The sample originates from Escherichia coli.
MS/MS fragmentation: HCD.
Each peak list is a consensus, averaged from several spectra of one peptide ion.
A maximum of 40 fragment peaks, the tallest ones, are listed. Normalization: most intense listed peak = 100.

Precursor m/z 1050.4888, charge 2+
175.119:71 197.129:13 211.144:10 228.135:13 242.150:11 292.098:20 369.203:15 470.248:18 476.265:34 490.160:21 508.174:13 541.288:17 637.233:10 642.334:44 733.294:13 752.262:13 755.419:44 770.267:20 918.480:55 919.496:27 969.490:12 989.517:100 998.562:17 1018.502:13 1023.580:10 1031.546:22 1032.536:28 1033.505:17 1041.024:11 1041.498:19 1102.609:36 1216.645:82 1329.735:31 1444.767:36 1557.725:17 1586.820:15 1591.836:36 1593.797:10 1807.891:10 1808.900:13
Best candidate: SGM[+15.9949]SEFDIN[+0.9840]IAYLTATGHR [99%]
Calculated monoisotopic mass: 2098.9630 Da | Share of listed intensity explained: 56% | Cleavages seen: 12 of 18 | Protein: Xaa-Pro dipeptidase (pepQ, P21165) | Position in protein: 190-208 | Protein's organism: Escherichia coli | Residues whose order the peaks leave open: S1-M3, S4-E5, F6-D7, I8-N9, G17-H18
Peak labels:
mz,ion
175.119,y1
292.098,b3
369.203,y3
470.248,y4
490.160,b5-H2O
508.174,b5
541.288,y5
637.233,b6-H2O
642.334,y6
752.262,b7-H2O
755.419,y7
770.267,b7
918.480,y8
919.496,y8 M+1
989.517,y9
1018.502,precursor-CH4SO++
1041.498,precursor-H2O++
1102.609,y10
1808.900,y16